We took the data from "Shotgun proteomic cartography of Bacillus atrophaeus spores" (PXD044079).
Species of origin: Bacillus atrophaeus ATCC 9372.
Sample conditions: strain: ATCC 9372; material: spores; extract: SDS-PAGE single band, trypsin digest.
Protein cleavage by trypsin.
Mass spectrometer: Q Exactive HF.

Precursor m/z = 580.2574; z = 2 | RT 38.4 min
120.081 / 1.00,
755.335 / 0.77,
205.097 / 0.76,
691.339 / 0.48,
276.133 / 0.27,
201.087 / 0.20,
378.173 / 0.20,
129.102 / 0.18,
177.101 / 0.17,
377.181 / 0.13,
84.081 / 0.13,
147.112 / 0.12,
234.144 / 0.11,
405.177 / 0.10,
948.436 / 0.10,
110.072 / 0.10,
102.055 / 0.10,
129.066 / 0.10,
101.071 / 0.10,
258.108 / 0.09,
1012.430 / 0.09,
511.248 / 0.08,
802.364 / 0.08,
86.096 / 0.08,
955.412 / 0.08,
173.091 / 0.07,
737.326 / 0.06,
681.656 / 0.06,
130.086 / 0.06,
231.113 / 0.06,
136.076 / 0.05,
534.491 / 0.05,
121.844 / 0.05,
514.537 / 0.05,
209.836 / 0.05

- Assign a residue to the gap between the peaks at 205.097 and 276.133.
  The gap comes to 71.036. The residue that fits is alanine (A), residue mass 71.037.

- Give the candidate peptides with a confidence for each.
  * FGAEPM(+15.99)NYSK 99%

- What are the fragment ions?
  147.112 -> y(1) +K, 234.144 -> y(2) +S, 511.248 -> y(4) +NY, 755.335 -> y(6) +PM(+15.99), 378.173 -> y(6)^2+, 955.412 -> y(8) +AE, 1012.430 -> y(9) +G, 205.097 -> b(2) +FG, 276.133 -> b(3) +A, 405.177 -> b(4) +E, 129.102 -> y(1)-H2O, 130.086 -> y(1)-NH3, 691.339 -> y(6)-CH4SO, 737.326 -> y(6)-H2O, 948.436 -> y(9)-CH4SO, 177.101 -> a(2), 377.181 -> a(4), 101.071 -> int. GA-CO, 129.066 -> int. GA, 173.091 -> int. AE-CO, 201.087 -> int. AE, 258.108 -> int. GAE, 84.081 -> K-NH3 immonium, 102.055 -> E immonium, 120.081 -> F immonium, 136.076 -> Y immonium

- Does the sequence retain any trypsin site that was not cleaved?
  There are none.

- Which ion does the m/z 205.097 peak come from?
  You are looking at b(2) at m/z 205.097, which corresponds to the first 2 residues (FG), charge 1+.

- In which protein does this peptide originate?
  Glycerol-3-phosphate dehydrogenase (BATR1942_02250, A0ABM5LUL1), residues 186 to 195.